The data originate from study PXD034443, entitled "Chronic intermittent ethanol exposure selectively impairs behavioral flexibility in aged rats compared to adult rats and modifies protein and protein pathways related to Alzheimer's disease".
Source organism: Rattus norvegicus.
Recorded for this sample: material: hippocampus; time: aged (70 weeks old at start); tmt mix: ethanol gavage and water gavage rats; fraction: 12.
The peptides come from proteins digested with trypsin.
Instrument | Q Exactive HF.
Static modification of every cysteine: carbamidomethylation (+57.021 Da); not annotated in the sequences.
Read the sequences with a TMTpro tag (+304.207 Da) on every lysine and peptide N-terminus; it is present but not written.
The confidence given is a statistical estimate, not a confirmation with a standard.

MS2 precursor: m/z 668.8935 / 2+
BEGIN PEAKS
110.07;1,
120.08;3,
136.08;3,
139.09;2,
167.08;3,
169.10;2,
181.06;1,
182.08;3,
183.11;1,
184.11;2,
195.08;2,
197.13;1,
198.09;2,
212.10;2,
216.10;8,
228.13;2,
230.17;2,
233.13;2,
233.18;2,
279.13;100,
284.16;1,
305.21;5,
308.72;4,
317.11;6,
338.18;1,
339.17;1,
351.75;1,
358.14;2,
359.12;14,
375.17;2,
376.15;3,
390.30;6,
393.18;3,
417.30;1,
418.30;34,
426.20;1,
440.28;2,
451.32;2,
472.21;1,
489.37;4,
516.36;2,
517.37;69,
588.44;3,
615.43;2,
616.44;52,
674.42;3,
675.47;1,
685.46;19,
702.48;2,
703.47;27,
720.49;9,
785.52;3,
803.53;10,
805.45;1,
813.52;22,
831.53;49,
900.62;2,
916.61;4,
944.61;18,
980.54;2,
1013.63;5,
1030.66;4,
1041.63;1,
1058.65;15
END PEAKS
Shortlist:
* LVVSQLNPY, probability 0.99
PTMs: only the fixed ones
Monoisotopic mass: 1335.7723 Da
Residues whose order the peaks leave open: none
Peak identities:
ion	m/z
y1	182.08
y2	279.13
y3	393.18
b1	418.30
b2	517.37
b3	616.44
b4	703.47
b5	831.53
b6	944.61
b7	1058.65
y3-18	375.17
y3-17	376.15
b4-18	685.46
b5-18	813.52
b7-17	1041.63
a1	390.30
a2	489.37
a3	588.44
a4	675.47
a5	803.53
a6	916.61
a7	1030.66
int(NP-28)	184.11
int(SQ-18)	198.09
int(NP)	212.10
int(SQ)	216.10
int(LN)	228.13
imm Y	136.08
tag ion	305.21